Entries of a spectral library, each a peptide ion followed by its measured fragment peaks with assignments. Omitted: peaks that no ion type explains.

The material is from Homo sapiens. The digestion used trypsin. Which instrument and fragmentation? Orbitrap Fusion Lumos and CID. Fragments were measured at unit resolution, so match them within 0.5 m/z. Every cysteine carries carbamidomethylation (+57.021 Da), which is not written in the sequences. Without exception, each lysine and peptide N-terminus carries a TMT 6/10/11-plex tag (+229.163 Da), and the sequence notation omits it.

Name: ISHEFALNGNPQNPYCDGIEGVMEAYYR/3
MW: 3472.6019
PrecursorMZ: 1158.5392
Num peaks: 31
656.93 217 b10++
769.26 143 b12++
826.60 520 b13++
832.38 346 y6+
912.07 240 y15++
969.17 122 y16++
988.42 291 y8+
989.45 169 y8+ iso1
1027.64 158 b7+ or b16-H2O++
1081.77 999 y18++
1094.24 433 b17++
1117.53 446 y9+
1118.57 247 y9+ iso1
1122.78 141 b18++
1141.60 128 b8+
1179.25 201 b19++
1243.86 280 b20++
1287.60 320 y11+
1288.58 148 y11+ iso1
1312.67 678 b10+
1313.68 487 b10+ iso1
1321.86 349 b22++
1387.32 155 b23++
1402.60 149 y12+
1451.98 182 b24++
1562.62 125 y13+
1650.67 118 b27++
1651.85 213 b13+
1652.78 202 b13+ iso1
1822.74 287 y15+
1823.79 297 y15+ iso1
Probability correct: 99%

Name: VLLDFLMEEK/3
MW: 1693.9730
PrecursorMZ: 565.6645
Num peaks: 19
376.26 615 y1+
383.28 432 y4++
409.42 53 b5++
439.78 80 y5++
465.93 680 b6++
505.28 685 y2+
531.34 648 b7++
586.82 77 b8-H2O++
595.87 547 b8++
616.45 52 y3-H2O+
634.39 605 y3+
660.48 455 b9++
747.38 50 y4-H2O+
765.38 149 y4+
817.57 212 b5+
818.71 74 b5+ iso1
930.68 999 b6+
931.56 59 b6+ iso1
1061.65 331 b7+
Probability correct: 99%

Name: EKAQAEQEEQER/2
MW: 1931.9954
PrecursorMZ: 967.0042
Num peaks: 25
432.27 152 y3+
561.32 200 y4+
716.49 336 b2+
751.35 213 b9++
759.67 153 a3+
787.85 999 y11++
800.30 215 y6-H2O+
815.38 244 b10++
818.43 521 y6+
870.93 147 b11-H2O++
879.94 308 b11++
915.61 467 b4+
947.33 294 y7+
948.52 178 y7+ iso1
958.35 420 precursor-H2O++
986.55 203 b5+
1018.51 243 y8+
1115.62 741 b6+
1146.63 201 y9+
1217.53 484 y10+
1243.68 181 b7+
1372.73 380 b8+
1501.85 298 b9+
1574.76 143 y11+
1758.89 341 b11+
Probability correct: 99%

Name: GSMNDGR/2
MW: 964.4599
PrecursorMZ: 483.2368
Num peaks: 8
215.12 38 y2-NH3+
232.18 506 y2+
474.53 130 precursor-H2O++
619.40 27 b4+
662.37 20 y6-NH3+
734.36 999 b5+
735.38 63 b5+ iso1
791.38 49 b6+
Probability correct: 98%